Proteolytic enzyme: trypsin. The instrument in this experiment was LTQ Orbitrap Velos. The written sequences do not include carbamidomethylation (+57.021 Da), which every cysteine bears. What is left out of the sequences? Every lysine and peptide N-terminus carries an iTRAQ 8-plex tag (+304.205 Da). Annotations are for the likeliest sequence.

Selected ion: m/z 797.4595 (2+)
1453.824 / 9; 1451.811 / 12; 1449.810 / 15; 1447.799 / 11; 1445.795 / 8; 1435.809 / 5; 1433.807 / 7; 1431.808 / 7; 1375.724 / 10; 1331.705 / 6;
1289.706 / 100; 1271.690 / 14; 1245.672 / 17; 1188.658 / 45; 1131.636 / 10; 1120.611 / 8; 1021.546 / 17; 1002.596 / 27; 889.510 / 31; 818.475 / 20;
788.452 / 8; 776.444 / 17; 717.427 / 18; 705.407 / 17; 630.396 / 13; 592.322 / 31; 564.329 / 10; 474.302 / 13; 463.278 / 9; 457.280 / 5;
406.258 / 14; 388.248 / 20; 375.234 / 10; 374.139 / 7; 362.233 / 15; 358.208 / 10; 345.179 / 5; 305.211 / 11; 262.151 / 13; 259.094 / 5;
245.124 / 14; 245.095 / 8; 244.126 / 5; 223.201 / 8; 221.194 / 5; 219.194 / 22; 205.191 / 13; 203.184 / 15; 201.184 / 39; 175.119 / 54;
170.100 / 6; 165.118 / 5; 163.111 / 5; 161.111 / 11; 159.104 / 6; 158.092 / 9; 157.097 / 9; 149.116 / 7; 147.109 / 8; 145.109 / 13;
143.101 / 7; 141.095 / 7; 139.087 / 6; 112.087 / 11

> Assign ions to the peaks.
175.119: y1 +R, 262.151: y2 +S, 375.234: y3 +L, 474.302: y4 +V, 630.396: y6 +GV, 717.427: y7 +S, 818.475: y8 +T, 889.510: y9 +A, 1002.596: y10 +L, 1131.636: y11 +Q(deam), 1188.658: y12 +G, 406.258: b1 +T, 463.278: b2 +G, 592.322: b3 +Q(deam), 705.407: b4 +L, 776.444: b5 +A, 1021.546: b8 +TSG, 1120.611: b9 +V, 158.092: y1-17, 245.124: y2-17, 358.208: y3-17, 457.280: y4-17, 564.329: a3, 788.452: p-18^2+, 157.097: int GV, 345.179: int TSGV, 112.087: immonium R-17, 305.211: intact tag

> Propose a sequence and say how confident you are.
#1 TGQ(deam)LATSGVVLSR | confident